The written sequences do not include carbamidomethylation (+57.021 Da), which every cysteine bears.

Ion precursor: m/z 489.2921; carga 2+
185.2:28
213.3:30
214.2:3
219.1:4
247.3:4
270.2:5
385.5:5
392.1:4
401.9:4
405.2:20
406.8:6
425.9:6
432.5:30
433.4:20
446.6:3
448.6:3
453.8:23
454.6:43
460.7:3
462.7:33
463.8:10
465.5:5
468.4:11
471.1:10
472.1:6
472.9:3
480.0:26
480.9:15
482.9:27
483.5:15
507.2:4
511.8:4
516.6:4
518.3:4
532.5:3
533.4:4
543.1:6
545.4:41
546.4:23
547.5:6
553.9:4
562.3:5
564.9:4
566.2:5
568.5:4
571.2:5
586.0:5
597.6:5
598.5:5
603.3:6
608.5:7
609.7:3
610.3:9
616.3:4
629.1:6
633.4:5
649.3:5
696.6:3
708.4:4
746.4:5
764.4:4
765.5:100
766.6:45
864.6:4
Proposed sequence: IVGYITVGR
How sure: near certain, 99%
PTMs: none | Chemical formula: C45H76N12O12 | Monoisotopic mass: 976.5706 Da | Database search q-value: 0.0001 | Measured neutral mass: 976.570 Da
Annotated peaks: 432.5 = y4, 545.4 = y5, 708.4 = y6, 765.5 = y7, 864.6 = y8, 213.3 = b2, 270.2 = b3, 546.4 = b5, 185.2 = a2, 547.5 = b5+i, 766.6 = y7+i

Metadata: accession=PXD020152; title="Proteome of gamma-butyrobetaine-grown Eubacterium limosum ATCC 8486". Biological source: Eubacterium limosum. Sample conditions: strain: ATCC 8486; genome: CP019962.1; material: cells; treatment: gamma-butyrobetaine as growth substrate; dose: 50 mM; medium: defined anaerobic low salt medium. Digest: trypsin. Note that the instrument was Orbitrap Fusion. Fragments were measured at unit resolution, so match them within 0.5 m/z.